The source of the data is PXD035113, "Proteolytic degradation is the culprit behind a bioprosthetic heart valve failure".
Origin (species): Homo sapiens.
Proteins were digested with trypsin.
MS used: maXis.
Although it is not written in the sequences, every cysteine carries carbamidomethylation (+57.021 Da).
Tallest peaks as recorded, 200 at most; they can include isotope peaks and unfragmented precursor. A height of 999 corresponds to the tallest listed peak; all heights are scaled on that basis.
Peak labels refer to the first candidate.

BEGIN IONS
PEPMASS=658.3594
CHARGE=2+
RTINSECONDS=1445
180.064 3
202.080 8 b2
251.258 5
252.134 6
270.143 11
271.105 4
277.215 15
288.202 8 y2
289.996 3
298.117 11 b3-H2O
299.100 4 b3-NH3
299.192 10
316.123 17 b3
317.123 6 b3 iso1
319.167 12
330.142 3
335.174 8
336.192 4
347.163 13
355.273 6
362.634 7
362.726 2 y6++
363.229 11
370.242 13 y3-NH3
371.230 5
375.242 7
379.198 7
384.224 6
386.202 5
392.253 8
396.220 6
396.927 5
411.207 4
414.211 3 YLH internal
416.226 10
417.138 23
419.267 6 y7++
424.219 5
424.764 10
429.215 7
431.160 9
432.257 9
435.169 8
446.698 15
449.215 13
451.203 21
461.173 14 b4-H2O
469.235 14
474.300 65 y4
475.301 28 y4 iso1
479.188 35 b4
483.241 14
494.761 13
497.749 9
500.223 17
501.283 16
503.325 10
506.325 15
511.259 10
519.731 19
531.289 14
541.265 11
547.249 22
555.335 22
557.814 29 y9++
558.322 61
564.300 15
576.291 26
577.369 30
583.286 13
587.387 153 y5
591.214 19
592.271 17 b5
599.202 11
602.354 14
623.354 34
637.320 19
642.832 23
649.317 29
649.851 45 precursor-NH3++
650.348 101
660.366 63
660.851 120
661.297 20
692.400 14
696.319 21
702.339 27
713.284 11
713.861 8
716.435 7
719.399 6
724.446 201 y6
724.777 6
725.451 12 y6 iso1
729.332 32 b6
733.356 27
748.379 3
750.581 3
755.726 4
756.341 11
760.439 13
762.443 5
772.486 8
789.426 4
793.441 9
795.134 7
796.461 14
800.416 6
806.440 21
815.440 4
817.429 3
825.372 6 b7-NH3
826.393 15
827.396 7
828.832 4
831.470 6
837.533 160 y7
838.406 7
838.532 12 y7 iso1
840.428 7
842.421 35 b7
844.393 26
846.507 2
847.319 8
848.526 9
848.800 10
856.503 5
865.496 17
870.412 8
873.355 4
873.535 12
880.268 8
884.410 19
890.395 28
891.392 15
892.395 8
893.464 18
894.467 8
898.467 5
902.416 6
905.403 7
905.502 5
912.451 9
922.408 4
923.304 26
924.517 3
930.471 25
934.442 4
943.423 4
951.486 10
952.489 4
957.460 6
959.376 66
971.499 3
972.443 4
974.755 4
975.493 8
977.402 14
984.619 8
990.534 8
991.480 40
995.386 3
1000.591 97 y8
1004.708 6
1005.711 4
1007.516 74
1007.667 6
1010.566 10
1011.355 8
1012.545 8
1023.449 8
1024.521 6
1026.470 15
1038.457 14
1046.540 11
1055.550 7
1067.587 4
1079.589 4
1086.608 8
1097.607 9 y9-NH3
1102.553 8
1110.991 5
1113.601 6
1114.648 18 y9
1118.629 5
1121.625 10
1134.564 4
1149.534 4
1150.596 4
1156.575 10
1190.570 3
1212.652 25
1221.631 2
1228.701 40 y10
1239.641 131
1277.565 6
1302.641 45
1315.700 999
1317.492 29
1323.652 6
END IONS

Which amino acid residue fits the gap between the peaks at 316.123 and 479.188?
The difference is 163.065, which corresponds to tyrosine (Y), residue mass 163.063.

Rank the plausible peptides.
#1 SNNYLHLSVLR | very high, 99%

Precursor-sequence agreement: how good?
Error in ppm: -0.1 (calculated m/z 658.3595).

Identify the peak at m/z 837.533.
Peak m/z 837.533 -> y7: the last 7 residues (LHLSVLR), charge 1+.